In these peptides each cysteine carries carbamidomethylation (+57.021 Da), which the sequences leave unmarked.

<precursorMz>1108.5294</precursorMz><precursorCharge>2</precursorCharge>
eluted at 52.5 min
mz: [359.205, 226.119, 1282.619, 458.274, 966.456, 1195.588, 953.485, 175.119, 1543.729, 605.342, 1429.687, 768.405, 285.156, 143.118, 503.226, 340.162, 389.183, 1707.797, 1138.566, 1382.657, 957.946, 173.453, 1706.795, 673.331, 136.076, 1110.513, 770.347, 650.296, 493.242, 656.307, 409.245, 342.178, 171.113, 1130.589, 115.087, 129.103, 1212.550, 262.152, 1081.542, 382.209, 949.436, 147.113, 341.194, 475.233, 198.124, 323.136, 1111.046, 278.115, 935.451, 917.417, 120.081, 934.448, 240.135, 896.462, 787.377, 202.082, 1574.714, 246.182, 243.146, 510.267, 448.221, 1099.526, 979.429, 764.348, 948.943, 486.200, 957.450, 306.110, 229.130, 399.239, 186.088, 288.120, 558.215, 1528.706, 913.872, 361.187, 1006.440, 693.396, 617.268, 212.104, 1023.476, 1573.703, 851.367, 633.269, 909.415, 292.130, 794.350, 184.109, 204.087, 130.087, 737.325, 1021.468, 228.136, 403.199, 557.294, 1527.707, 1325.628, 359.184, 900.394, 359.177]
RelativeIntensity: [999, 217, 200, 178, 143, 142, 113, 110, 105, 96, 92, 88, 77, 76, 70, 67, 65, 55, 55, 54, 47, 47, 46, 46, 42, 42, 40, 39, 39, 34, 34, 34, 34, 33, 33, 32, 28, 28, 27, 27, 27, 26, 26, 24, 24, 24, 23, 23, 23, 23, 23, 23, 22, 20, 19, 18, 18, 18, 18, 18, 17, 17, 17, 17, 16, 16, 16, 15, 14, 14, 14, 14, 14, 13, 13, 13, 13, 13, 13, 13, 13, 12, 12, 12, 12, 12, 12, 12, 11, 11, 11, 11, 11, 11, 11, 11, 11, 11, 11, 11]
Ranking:
1. GINPQYNFSGGQGQYFVPSR, confident
Modified residues: none
Elemental formula: C100H142N28O30
Calculated monoisotopic mass: 2215.0447 Da
Precursor error: -0.2 ppm
Share of listed intensity explained: 81%
Observed mass: 2215.044 Da
Fragment assignments: 120.081 immonium F, 136.076 immonium Y, 143.118 a2, 171.113 b2, 175.119 y1, 184.109 int NP-CO, 186.088 int GQ, 198.124 int PQ-CO, 202.082 int SGG, 212.104 int NP, 226.119 int PQ, 228.136 int IN, 262.152 y2, 278.115 int YN, 285.156 b3, 292.130 int QY, 340.162 int NPQ, 341.194 y3-H2O, 342.178 y3-NH3, 359.205 y3, 382.209 b4, 389.183 int PQY, 458.274 y4, 493.242 b5-NH3, 503.226 int NPQY, 510.267 b5, 605.342 y5, 650.296 int PQYNF, 656.307 b6-NH3, 673.331 b6, 737.325 int PQYNFS, 768.405 y6, 770.347 b7-NH3, 787.377 b7, 896.462 y7, 909.415 y16-NH3++, 917.417 b8-NH3, 934.448 b8, 935.451 b8 M+1, 953.485 y8, 957.450 y17-H2O++, 957.946 y17-NH3++, 966.456 y17++, 1021.468 b9, 1023.476 y18++, 1081.542 y9, 1099.526 p-H2O++, 1138.566 y10, 1195.588 y11, 1282.619 y12, 1429.687 y13, 1543.729 y14, 1706.795 y15, 1707.797 y15 M+1

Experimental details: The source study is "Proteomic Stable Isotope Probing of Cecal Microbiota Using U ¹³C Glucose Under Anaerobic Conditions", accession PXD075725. Sample conditions: organism: mouse cecal microbiota; treatment: 100% U-13C glucose labelling; medium: deoxygenated M9 medium with 0.3 g/L sodium thioglycolate; setting: anaerobic incubation. The proteins underwent trypsin digestion. Acquisition: HCD on Orbitrap Fusion Lumos.